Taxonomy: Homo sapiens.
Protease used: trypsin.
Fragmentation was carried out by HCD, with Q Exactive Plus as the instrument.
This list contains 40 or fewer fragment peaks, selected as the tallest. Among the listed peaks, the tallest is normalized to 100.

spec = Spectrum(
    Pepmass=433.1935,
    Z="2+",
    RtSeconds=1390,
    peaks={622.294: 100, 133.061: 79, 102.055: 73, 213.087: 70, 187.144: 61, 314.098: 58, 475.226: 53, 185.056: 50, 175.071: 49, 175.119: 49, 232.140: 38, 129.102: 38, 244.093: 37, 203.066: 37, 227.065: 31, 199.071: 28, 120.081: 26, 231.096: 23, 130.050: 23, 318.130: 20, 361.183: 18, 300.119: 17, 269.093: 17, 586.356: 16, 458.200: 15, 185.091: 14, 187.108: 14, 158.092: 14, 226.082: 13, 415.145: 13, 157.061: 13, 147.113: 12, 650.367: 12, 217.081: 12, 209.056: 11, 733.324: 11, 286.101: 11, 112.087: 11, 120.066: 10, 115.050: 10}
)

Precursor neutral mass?
Using (m/z − 1.00728) × 2, the mass is 864.372 Da.

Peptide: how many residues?
It contains 7 residues.

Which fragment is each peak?
622.29 y5, 102.06 immonium E, 475.23 y4, 175.12 y1, 232.14 y2, 244.09 b2, 227.07 b2-NH3, 120.08 immonium F, 361.18 y3, 458.20 y4-NH3, 158.09 y1-NH3, 226.08 b2-H2O, 733.32 y6-NH3, 112.09 immonium R-NH3

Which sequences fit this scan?
- DQFNEGR 99%

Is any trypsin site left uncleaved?
None were missed.